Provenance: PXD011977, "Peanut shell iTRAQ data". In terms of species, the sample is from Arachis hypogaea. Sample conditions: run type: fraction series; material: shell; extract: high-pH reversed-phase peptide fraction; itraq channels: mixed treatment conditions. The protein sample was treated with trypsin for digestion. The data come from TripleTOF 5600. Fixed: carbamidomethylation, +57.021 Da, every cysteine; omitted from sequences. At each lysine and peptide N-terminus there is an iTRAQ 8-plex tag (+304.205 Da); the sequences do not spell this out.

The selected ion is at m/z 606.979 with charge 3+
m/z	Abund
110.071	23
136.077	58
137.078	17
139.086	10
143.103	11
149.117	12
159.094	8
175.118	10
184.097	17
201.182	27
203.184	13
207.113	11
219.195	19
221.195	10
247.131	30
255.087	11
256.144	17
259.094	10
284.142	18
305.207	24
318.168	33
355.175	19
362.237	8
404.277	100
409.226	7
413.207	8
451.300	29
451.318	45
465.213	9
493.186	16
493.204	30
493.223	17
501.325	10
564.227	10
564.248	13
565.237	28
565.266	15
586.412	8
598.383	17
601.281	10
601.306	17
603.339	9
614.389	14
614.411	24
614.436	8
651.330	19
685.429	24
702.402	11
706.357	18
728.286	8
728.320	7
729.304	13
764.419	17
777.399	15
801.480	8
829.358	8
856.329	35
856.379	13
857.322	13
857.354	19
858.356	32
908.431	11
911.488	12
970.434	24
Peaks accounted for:
175.118 → y1+ +R
409.226 → y3+ +AY
651.330 → y5+ +IE
764.419 → y6+ +I
911.488 → y7+ +F
362.237 → b1+ +G
706.357 → b4+ +TNE
777.399 → b5+ +A
908.431 → b6+ +M
601.306 → parent-NH3+++
136.077 → Imm-Y
305.207 → tag ion
137.078 → Imm-Y M+1
Potential peptides:
1. GTNEAMFIIEAYR (90%)
Mods: only the fixed ones
Calculated monoisotopic mass: 1817.9289 Da
Intensity explained: 20%
Source protein: DUF3700 domain-containing protein (Ahy_A10g051058, A0A445BBE0)
Protein positions: 102-114
Order not fixed by the main ion series: T2-E4, I9-E10, A11-Y12